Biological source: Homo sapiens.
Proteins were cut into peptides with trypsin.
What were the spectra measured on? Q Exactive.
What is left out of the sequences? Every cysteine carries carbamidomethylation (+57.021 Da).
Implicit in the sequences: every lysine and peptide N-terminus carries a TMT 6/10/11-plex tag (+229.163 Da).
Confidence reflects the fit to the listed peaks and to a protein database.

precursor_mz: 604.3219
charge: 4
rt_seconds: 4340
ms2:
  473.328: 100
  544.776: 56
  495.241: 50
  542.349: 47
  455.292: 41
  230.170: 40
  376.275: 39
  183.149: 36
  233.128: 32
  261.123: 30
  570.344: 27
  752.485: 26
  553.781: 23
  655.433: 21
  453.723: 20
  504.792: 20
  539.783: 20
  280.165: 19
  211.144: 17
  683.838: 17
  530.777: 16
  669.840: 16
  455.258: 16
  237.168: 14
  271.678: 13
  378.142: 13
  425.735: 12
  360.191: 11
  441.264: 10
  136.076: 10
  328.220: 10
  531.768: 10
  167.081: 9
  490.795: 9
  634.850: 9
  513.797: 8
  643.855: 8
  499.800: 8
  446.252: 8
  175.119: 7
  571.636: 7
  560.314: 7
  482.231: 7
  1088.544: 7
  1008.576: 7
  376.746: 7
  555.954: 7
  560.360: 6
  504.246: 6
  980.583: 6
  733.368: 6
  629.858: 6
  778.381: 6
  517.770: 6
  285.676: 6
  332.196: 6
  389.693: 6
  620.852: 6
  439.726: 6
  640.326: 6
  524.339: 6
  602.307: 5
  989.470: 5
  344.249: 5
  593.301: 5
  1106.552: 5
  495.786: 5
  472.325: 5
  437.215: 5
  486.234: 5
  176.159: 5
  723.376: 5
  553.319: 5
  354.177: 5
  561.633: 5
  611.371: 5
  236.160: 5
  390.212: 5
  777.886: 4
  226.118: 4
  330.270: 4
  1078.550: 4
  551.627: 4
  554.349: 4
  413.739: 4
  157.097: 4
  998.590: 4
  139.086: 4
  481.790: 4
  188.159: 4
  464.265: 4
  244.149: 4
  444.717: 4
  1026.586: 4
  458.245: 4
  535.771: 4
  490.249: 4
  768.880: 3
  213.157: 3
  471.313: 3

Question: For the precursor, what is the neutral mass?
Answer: Computed: 2413.258 Da. Method: (m/z − 1.00728) × 4.

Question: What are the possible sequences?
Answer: RS[Phospho]PQQTVPYVVPLS[Phospho]PK (near certain, 99%)

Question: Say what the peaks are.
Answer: 376.275 -> y1; 473.328 -> y2; 237.168 -> y2^2; 640.326 -> y3; 425.735 -> y5^2; 778.381 -> b4; 389.693 -> b4^2; 453.723 -> b5^2; 504.246 -> b6^2; 1106.552 -> b7; 553.781 -> b7^2; 602.307 -> b8^2; 683.838 -> b9^2; 733.368 -> b10^2; 542.349 -> y3-H3PO4; 271.678 -> y3-H3PO4^2; 655.433 -> y4-H3PO4; 328.220 -> y4-H3PO4^2; 752.485 -> y5-H3PO4; 376.746 -> y5-H3PO4^2; 455.292 -> b2-H3PO4; 444.717 -> b5-H2O^2; 989.470 -> b6-H2O; 455.258 -> b6-H3PO4^2; 495.241 -> b6-H2O^2; 1008.576 -> b7-H3PO4; 1088.544 -> b7-H2O; 504.792 -> b7-H3PO4^2; 544.776 -> b7-H2O^2; 553.319 -> b8-H3PO4^2; 593.301 -> b8-H2O^2; 634.850 -> b9-H3PO4^2; 183.149 -> internal PL-CO; 211.144 -> internal PL; 226.118 -> internal PQ; 233.128 -> internal PY-CO; 261.123 -> internal PY; 354.177 -> internal PQQ; 360.191 -> internal VPY; 378.142 -> internal PLS[Phospho]; 136.076 -> immonium Y; 230.170 -> tag ion

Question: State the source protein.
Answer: Sex comb on midleg-like protein 2 (SCML2, Q9UQR0), residues 498 to 513.

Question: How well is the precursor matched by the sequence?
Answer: Theoretical m/z 604.3217; mass error +0.3 ppm.

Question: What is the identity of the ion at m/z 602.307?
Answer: The ion b8^2 gives the peak at m/z 602.307; it corresponds to the first 8 residues (RSPQQTVP), charge 2+.